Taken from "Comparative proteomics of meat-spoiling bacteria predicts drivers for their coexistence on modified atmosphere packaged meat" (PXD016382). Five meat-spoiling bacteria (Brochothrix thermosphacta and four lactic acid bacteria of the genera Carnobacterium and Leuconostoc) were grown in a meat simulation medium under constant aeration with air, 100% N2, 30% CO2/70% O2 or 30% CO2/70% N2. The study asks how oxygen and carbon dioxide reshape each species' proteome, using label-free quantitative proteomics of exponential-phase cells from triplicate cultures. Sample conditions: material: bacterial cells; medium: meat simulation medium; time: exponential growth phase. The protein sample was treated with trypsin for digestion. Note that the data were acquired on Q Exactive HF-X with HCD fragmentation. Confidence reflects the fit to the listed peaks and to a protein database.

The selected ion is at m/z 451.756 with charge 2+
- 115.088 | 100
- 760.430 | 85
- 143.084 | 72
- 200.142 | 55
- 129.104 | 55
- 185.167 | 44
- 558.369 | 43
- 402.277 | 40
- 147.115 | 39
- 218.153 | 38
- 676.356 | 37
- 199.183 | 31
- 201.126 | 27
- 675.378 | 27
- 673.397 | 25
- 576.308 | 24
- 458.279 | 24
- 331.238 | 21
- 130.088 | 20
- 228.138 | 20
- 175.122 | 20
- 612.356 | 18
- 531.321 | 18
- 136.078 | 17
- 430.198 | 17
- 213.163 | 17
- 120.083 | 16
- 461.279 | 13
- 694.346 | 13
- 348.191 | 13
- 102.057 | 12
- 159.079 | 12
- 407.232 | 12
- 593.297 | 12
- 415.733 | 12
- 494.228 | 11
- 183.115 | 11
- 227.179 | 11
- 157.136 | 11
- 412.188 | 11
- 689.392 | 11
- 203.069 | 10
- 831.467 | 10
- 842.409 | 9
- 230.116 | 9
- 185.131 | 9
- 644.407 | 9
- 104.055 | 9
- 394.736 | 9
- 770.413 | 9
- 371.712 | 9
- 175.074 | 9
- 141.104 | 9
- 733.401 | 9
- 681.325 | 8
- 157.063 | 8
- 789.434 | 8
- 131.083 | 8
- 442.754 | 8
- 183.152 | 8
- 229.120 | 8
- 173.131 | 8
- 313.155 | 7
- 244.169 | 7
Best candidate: AASDGVAIAK 99%
Calculated mass: 901.4869 Da
Bonds covered: 8 of 9
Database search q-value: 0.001
Precursor neutral mass: 901.497 Da
Ion assignments:
115.088,a_2
129.104,y_1-H2O
130.088,y_1-NH3
131.083,AS-CO internal
143.084,b_2
147.115,y_1
157.136,AI-CO internal
159.079,AS internal
175.074,SD-CO internal
185.131,AI internal
200.142,y_2-H2O
201.126,y_2-NH3
203.069,SD internal
218.153,y_2
228.138,GVA internal
230.116,b_3
331.238,y_3
371.712,y_8-H2O^2+
402.277,y_4
407.232,y_9-H2O^2+
442.754,parent-H2O^2+
558.369,y_6
673.397,y_7
760.430,y_8
831.467,y_9